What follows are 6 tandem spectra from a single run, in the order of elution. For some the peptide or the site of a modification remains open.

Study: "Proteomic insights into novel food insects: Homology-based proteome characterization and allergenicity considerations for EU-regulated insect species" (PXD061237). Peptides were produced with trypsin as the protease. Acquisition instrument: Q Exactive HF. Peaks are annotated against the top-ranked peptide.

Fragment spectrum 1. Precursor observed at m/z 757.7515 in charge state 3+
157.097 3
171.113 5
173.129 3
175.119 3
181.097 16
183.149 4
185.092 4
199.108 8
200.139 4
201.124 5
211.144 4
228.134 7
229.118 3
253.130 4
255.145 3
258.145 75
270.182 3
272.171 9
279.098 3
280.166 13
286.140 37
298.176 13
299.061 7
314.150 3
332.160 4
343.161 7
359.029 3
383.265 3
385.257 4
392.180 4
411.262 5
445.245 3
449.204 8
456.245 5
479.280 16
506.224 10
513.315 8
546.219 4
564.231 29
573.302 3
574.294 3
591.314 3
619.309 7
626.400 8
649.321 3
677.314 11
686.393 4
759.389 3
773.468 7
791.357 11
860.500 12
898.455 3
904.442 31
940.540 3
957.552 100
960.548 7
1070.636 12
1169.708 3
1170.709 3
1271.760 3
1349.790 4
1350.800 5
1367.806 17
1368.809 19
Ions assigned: 175.119 = y1 +R, 272.171 = y2 +P, 385.257 = y3 +L, 513.315 = y4 +Q, 626.400 = y5 +I, 773.468 = y6 +F, 860.500 = y7 +S, 957.552 = y8 +P, 479.280 = y8++, 1070.636 = y9 +L, 1169.708 = y10 +V, 1367.806 = y12 +PT, 286.140 = b2 +[Carbamidomethyl]-DL, 449.204 = b3 +Y, 564.231 = b4 +D, 677.314 = b5 +I, 791.357 = b6 +N, 904.442 = b7 +I, 255.145 = y2-NH3, 1349.790 = y12-H2O, 546.219 = b4-H2O, 258.145 = a2, 649.321 = a5, 157.097 = PS-CO internal, 171.113 = PT-CO internal, 173.129 = TV-CO internal, 181.097 = PT-H2O internal, 183.149 = IP-CO internal, 185.092 = PS internal, 199.108 = PT internal, 200.139 = IN-CO internal, 201.124 = TV internal, 211.144 = IP internal, 228.134 = IN internal, 229.118 = DI internal, 279.098 = YD internal, 280.166 = PTV-H2O internal, 298.176 = PTV internal, 314.150 = PSF-H2O internal, 332.160 = PSF internal, 343.161 = DIN internal, 392.180 = LYD internal, 411.262 = IPTV internal, 445.245 = LPSF internal, 456.245 = DINI internal, 506.224 = YDIN internal, 573.302 = PSFIQ internal, 686.393 = PSFIQL internal, 1170.709 = y10 isotope, 1350.800 = y12-H2O isotope, 1368.809 = y12 isotope
First choice: [Carbamidomethyl]-DLYDINIPTVLPSFIQLPR
Confidence: 0.75

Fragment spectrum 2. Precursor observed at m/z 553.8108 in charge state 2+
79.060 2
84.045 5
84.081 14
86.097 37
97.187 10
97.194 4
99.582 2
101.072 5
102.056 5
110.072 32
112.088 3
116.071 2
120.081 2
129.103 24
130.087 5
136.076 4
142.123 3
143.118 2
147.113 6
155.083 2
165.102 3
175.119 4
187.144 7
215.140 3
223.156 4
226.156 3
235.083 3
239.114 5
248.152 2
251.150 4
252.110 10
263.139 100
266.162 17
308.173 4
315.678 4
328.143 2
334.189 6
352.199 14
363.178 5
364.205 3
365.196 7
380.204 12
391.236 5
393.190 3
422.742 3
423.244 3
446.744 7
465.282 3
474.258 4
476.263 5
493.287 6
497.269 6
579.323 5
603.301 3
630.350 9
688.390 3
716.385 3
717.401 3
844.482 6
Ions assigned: 263.139 = y2 +PF, 391.236 = y3 +K, 446.744 = y7++, 497.269 = y8++ +T, 215.140 = b2 +IT, 352.199 = b3 +H, 465.282 = b4 +L, 579.323 = b5 +N, 716.385 = b6 +H, 844.482 = b7 +K, 422.742 = b7++, 334.189 = b3-H2O, 187.144 = a2, 688.390 = a6, 223.156 = HL-CO internal, 226.156 = KP internal, 239.114 = TH internal, 251.150 = HL internal, 252.110 = NH internal, 266.162 = HK internal, 365.196 = HLN internal, 380.204 = NHK internal, 493.287 = LNHK internal, 84.081 = Imm-K-NH3, 86.097 = Imm-L/I, 110.072 = Imm-H, 120.081 = Imm-F
First choice: ITHLNHKPF
Confidence: 0.99

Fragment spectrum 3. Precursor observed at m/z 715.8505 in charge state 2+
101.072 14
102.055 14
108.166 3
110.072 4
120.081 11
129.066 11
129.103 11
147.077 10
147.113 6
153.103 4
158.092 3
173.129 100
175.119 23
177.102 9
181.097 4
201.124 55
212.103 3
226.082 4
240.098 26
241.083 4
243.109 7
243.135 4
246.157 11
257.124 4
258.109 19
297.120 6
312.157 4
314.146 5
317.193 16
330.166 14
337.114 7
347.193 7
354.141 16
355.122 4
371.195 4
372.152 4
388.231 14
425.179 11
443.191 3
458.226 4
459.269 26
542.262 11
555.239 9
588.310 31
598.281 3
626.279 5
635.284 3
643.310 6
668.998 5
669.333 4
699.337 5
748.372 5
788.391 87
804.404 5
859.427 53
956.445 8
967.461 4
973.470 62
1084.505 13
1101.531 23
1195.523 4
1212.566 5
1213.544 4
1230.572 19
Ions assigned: nothing assigned
First choice: none found

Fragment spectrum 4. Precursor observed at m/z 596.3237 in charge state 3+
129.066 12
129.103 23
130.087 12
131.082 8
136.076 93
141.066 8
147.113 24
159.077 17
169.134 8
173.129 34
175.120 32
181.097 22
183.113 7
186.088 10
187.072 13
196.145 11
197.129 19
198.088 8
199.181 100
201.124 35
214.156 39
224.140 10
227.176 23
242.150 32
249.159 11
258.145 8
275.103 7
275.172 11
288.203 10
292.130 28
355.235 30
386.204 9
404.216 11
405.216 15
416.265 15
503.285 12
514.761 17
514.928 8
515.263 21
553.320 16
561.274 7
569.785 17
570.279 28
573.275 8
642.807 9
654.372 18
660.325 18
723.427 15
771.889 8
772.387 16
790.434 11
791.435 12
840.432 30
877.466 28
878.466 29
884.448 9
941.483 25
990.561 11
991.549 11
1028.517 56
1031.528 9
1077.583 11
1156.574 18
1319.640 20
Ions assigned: 175.120 = y1 +R, 288.203 = y2 +I, 416.265 = y3 +Q, 553.320 = y4 +H, 654.372 = y5 +T, 840.432 = y7 +GE, 941.483 = y8 +T, 1028.517 = y9 +S, 514.761 = y9++, 1156.574 = y10 +Q, 1319.640 = y11 +Y, 660.325 = y11++, 227.176 = b2 +LI, 355.235 = b3 +Q, 569.785 = y10-H2O++, 570.279 = y10-NH3++, 771.889 = y13-H2O++, 772.387 = y13-NH3++, 199.181 = a2, 131.082 = TG-CO internal, 141.066 = TG-H2O internal, 159.077 = TG internal, 187.072 = GE internal, 214.156 = IQ-CO internal, 242.150 = IQ internal, 292.130 = YQ internal, 405.216 = QIY internal, 136.076 = Imm-Y, 515.263 = y9++ isotope
First choice: LIQIYQSTGETHQIR
Confidence: 0.99

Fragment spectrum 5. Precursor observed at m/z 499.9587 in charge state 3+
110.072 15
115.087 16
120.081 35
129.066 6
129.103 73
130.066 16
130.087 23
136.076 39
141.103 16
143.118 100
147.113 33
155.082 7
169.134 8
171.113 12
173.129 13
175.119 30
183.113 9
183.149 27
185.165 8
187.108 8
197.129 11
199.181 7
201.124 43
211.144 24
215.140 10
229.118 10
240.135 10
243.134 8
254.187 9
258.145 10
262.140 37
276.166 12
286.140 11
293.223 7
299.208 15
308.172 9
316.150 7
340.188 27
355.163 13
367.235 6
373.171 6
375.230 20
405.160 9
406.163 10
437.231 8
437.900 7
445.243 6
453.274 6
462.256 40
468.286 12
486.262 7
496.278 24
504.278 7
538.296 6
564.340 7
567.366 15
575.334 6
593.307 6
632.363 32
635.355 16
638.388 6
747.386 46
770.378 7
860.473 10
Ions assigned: 147.113 = y1 +K, 262.140 = y2 +D, 462.256 = y4 +SL, 575.334 = y5 +L, 632.363 = y6 +G, 747.386 = y7 +D, 860.473 = y8 +I, 171.113 = b1 +[Carbamidomethyl]-I, 299.208 = b2 +K, 638.388 = b5 +PLE, 129.103 = y1-H2O, 130.087 = y1-NH3, 308.172 = y6-NH3++, 486.262 = y9-H2O++, 141.103 = b2-H2O++, 367.235 = b6-H2O++, 143.118 = a1, 240.135 = GLS-H2O internal, 258.145 = GLS internal, 286.140 = IDG internal, 316.150 = SLD internal, 340.188 = PLE internal, 373.171 = DGLS internal, 453.274 = PLEI internal
First choice: [Carbamidomethyl]-IKPLEIDGLSLDK
Confidence: 0.85

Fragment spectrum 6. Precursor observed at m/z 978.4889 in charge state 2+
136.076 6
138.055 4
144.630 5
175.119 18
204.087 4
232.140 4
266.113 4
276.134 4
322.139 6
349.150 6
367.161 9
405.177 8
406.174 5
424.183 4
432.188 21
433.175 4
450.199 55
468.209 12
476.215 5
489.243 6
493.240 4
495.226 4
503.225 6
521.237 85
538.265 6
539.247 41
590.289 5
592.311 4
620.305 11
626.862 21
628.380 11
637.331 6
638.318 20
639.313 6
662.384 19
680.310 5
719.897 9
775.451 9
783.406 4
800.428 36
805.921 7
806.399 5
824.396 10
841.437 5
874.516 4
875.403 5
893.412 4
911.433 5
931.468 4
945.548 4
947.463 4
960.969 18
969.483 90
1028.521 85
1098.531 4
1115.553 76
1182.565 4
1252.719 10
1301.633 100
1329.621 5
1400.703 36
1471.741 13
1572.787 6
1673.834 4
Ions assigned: nothing assigned
First choice: no reliable match